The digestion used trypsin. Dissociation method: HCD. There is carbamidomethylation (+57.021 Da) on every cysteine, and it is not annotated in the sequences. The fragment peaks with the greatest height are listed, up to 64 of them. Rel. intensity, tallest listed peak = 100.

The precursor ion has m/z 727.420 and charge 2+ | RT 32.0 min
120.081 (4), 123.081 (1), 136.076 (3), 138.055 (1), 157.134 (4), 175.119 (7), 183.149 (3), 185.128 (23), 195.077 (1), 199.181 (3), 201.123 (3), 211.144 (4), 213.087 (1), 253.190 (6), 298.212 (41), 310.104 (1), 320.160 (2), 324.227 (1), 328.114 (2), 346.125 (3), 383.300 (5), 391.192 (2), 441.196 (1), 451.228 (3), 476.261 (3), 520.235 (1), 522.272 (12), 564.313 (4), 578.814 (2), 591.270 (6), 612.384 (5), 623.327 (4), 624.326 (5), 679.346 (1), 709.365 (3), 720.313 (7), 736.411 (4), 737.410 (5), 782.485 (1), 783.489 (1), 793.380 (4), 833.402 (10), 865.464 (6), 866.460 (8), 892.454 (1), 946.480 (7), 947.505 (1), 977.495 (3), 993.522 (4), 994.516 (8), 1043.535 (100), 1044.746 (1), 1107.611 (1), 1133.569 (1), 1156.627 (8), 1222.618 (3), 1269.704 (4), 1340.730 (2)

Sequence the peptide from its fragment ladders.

For precursor m/z 727.420 and charge 2+: neutral mass 1452.825 Da.

y series, C-terminal end first, starting from the mass of water plus a proton (19.018):
y1 175.119: +156.101 = R
y3 391.192: +216.073 = maybe D + T, or E + S; order not shown
y4 520.235: +129.043 = E
y5 591.270: +71.035 = A
y6 720.313: +129.043 = a gap consistent with E
y7 833.402: +113.089 = L/I
y8 946.480: +113.078 = L/I
y9 1043.535: +97.055 = P
y10 1156.627: +113.092 = L/I
y11 1269.704: +113.077 = L/I
y12 1340.730: +71.026 = A
From the last y ion to the intact peptide (MH+): 113.10 = L/I

b series, reading in from the N-terminus, initial value a proton (1.007):
b2 185.128: +184.121 = maybe A + L/I; order not shown
b3 298.212: +113.084 = L/I

Partial sequence: LALLPLL<gap 129.043>AE<gap 216.073>R. Any L could be I.

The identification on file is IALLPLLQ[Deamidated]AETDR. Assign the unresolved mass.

129.043: Q[Deamidated], 129.043 by calculation
216.073: TD, 216.075 by calculation
Calculated mass 1452.819 Da; observed 1452.825 Da.

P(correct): 0.99
Assignments: 175.119 [y1]; 391.192 [y3]; 520.235 [y4]; 591.270 [y5]; 720.313 [y6]; 833.402 [y7]; 946.480 [y8]; 1043.535 [y9]; 522.272 [y9(2+)]; 1156.627 [y10]; 578.814 [y10(2+)]; 1269.704 [y11]; 1340.730 [y12]; 185.128 [b2]; 298.212 [b3]; 157.134 [a2]; 183.149 [int. LP-CO]; 211.144 [int. LP]; 324.227 [int. LLP]; 328.114 [int. ETD-H2O]; 346.125 [int. ETD]